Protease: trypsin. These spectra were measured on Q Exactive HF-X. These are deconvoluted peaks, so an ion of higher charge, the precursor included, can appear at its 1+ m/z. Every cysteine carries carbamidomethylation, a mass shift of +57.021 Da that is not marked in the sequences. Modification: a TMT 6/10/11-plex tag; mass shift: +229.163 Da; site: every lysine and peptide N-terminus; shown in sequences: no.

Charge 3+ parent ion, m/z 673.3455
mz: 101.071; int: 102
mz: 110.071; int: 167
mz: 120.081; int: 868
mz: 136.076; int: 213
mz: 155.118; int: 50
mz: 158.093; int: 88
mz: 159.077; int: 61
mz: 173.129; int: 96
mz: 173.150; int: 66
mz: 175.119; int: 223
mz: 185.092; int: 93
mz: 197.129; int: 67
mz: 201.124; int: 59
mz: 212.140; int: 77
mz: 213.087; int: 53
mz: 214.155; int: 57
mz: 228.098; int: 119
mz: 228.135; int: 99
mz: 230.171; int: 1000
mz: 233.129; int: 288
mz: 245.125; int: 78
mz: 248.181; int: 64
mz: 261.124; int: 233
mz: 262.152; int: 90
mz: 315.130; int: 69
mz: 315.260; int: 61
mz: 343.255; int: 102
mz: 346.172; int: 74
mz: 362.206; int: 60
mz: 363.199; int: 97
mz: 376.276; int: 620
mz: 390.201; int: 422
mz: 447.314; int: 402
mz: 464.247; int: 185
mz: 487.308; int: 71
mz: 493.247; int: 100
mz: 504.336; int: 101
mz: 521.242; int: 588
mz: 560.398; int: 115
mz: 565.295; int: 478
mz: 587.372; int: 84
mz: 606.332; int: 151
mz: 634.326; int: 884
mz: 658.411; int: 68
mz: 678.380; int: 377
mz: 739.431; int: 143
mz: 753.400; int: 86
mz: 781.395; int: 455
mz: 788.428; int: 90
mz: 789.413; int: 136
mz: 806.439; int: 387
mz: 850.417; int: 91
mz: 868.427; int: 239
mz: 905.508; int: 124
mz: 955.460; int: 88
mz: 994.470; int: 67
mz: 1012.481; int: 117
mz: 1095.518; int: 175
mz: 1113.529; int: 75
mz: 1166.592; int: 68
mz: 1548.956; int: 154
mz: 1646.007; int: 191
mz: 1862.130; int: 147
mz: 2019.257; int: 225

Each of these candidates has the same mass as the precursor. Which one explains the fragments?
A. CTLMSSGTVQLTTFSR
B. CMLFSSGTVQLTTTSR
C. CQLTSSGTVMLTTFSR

Candidate B.

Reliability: firm
Interpreted peaks: 175.119 y1, 262.152 y2, 363.199 y3, 464.247 y4, 565.295 y5, 678.380 y6, 806.439 y7, 905.508 y8, 390.201 b1, 521.242 b2, 634.326 b3, 781.395 b4, 868.427 b5, 955.460 b6, 1012.481 b7, 1113.529 b8, 158.093 y1-NH3, 245.125 y2-NH3, 346.172 y3-NH3, 788.428 y7-H2O, 789.413 y7-NH3, 850.417 b5-H2O, 994.470 b7-H2O, 1095.518 b8-H2O, 362.206 a1, 493.247 a2, 606.332 a3, 753.400 a4, 159.077 internal GT, 173.129 internal TV-CO, 201.124 internal TV, 228.135 internal VQ, 101.071 Q immonium, 120.081 F immonium, 230.171 intact tag